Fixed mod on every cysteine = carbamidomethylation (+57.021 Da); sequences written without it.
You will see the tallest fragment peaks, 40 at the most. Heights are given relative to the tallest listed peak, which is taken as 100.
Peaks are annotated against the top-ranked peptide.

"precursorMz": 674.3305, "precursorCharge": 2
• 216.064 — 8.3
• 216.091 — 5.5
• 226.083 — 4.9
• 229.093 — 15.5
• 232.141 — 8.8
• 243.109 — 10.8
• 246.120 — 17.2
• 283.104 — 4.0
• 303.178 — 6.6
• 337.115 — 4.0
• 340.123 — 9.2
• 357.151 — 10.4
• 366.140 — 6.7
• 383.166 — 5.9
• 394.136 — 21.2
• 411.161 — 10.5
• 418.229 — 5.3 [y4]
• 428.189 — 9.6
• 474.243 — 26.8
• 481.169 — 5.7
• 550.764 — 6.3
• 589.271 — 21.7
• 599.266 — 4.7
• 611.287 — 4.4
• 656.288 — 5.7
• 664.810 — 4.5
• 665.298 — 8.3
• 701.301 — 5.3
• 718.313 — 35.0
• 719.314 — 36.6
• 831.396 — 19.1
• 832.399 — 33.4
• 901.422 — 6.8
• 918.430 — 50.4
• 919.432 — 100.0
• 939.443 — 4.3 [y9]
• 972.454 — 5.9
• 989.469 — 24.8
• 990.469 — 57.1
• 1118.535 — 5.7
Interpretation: VTAHAEGYTPSSK
Assignment confidence: 60%
Lower-ranked matches: nothing close

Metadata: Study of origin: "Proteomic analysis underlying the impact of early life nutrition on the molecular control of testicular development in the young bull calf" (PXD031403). This one is from Bos taurus. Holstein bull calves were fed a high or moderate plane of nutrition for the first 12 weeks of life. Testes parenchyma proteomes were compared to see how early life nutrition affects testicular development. Recorded for this sample: material: testes parenchyma. Cleaved with trypsin. Tandem mass spectra were obtained on Q Exactive by means of HCD fragmentation.